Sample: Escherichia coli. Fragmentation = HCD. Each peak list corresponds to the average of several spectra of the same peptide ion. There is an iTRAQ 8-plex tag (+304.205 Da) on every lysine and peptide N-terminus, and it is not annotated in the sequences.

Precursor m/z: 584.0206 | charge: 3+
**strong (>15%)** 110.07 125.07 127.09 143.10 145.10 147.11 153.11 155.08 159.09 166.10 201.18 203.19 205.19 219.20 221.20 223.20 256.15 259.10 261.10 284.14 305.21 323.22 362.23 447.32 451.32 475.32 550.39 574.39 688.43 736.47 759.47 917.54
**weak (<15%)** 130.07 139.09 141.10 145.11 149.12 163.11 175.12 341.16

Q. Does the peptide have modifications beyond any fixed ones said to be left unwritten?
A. Nope.

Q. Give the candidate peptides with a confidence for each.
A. GLVNATGPWVK (confident, 99%)

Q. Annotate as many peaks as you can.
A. 127.09 -> internal GP-CO, 155.08 -> internal GP, 159.09 -> immonium W, 256.15 -> internal PW-CO, 284.14 -> internal PW, 305.21 -> cleaved tag, 341.16 -> internal GPW, 362.23 -> b1, 447.32 -> a2, 451.32 -> y1, 475.32 -> b2, 550.39 -> y2, 574.39 -> b3, 688.43 -> b4, 736.47 -> y3, 759.47 -> b5, 917.54 -> b7

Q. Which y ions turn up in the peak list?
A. y1, y2 and y3.